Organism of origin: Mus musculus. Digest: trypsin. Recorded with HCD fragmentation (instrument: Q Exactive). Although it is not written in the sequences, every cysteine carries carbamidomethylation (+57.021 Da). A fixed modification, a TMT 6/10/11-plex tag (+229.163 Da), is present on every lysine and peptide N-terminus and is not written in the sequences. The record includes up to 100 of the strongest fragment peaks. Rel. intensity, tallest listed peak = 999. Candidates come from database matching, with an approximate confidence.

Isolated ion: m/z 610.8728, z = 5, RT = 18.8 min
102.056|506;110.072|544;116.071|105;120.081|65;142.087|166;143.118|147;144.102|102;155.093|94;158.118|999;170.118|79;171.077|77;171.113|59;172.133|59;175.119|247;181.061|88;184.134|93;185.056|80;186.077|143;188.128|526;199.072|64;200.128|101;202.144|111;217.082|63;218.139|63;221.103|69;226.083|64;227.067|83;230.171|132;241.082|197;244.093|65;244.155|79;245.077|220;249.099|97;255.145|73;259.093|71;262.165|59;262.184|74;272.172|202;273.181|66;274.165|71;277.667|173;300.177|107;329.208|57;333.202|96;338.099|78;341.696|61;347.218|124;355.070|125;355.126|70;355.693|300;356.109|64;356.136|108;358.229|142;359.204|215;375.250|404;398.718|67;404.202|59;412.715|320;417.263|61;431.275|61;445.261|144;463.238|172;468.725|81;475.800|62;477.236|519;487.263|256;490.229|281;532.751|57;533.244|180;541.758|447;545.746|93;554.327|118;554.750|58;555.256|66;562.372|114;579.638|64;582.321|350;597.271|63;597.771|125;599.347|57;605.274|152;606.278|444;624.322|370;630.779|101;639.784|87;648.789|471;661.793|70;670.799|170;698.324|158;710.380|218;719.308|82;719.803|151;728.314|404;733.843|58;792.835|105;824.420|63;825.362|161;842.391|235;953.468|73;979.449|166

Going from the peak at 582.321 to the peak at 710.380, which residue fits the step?
For a gap of 128.059, the match is glutamine (Q), with residue mass 128.059.

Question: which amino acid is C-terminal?
Arginine [R].

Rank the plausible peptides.
* QSHQNEEEEDEAVSTEHW[Dioxidation]HQSPR: 90%

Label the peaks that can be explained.
102.056	imm E
110.072	imm H
143.118	int. AV-CO
171.113	int. AV
175.119	y1
217.082	int. ED-CO
226.083	int. NE-H2O
227.067	int. ED-H2O
230.171	intact tag
241.082	int. EE-H2O
244.093	int. NE
245.077	int. ED
255.145	y2-NH3
259.093	int. EE
272.172	y2
355.693	b4++
356.136	int. HW[Dioxidation]
358.229	b1
359.204	y3
404.202	b5-NH3++
412.715	b5++
417.263	a2
445.261	b2
468.725	b6-NH3++
477.236	b6++
487.263	y4
490.229	y7++
532.751	b7-H2O++
533.244	b7-NH3++
541.758	b7++
545.746	y8-H2O++
554.327	a3
554.750	y8++
555.256	y8++ 13C
582.321	b3
597.271	b8-H2O++
597.771	b8-NH3++
605.274	y9++
606.278	b8++
624.322	y5
639.784	y10-H2O++
648.789	y10++
661.793	b9-H2O++
670.799	b9++
698.324	y11++
710.380	b4
719.308	b10-H2O++
719.803	b10-NH3++
728.314	b10++
733.843	y12++
792.835	b11++
824.420	b5
825.362	y6-NH3
842.391	y6
953.468	b6
979.449	y7

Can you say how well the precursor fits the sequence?
The deviation from the calculated m/z of 610.8720 is +1.3 ppm.

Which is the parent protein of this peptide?
Histidine-rich calcium-binding protein (Hrc, Q9WVE4), residues 389 to 411.

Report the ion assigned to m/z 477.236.
m/z: 477.236 | Ion: b6++ | Description: the first 6 residues (QSHQNE), charge 2+

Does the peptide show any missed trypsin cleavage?
Zero missed sites.